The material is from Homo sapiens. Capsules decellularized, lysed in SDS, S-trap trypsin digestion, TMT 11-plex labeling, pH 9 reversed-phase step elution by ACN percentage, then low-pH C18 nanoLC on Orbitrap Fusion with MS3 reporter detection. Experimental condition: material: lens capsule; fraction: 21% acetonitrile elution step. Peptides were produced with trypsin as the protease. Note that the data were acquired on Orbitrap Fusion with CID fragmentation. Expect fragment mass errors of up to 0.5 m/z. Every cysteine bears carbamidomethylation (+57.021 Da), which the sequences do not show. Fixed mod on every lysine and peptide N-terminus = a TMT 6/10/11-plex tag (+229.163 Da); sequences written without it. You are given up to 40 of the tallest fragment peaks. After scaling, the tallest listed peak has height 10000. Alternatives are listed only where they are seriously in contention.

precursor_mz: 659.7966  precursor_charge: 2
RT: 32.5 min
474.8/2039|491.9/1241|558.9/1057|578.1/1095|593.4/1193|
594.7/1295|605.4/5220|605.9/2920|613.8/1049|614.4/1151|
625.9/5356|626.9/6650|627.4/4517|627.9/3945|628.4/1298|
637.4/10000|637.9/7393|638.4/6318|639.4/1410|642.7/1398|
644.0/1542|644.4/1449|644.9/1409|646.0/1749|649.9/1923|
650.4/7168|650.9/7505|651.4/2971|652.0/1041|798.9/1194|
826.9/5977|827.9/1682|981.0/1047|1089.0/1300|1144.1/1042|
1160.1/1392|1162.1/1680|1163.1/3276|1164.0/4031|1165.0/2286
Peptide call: CNCYPGYR, 30%
Neutral mass: 1317.579 Da
Identified fragments:
mz,ion
650.9,p-H2O^2